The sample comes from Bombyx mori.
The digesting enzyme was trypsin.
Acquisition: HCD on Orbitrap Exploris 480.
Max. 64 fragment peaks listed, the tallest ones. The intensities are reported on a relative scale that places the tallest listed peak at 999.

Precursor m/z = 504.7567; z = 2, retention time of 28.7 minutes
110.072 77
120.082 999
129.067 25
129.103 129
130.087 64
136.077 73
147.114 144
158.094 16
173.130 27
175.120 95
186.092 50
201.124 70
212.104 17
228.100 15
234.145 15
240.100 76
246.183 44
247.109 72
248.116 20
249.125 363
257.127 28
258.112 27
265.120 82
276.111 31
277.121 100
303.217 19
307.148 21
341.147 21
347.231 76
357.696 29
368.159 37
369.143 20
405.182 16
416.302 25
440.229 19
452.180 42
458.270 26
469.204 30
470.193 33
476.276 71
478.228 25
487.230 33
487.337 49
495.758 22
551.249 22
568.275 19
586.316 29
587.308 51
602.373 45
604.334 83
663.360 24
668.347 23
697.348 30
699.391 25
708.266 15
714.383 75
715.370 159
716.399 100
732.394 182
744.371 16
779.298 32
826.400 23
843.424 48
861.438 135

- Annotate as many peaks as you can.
  147.114 y1 +K, 246.183 y2 +V, 347.231 y3 +T, 476.276 y4 +E, 604.334 y5 +Q, 732.394 y6 +Q, 861.438 y7 +E, 277.121 b2 +FE, 405.182 b3 +Q, 129.103 y1-H2O, 130.087 y1-NH3, 587.308 y5-NH3, 714.383 y6-H2O, 715.370 y6-NH3, 357.696 y6-H2O++, 843.424 y7-H2O, 249.125 a2, 173.130 internal TV-CO, 201.124 internal TV, 240.100 internal EQ-H2O, 257.127 internal QQ, 258.112 internal EQ, 120.082 imm F

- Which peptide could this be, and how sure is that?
  FEQQETVK (secure, 99%)

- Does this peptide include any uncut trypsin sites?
  None were missed.

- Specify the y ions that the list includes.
  y1, y2, y3, y4, y5, y6 and y7.

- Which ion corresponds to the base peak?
  m/z: 120.082 | Ion: imm F | Description: the immonium ion of phenylalanine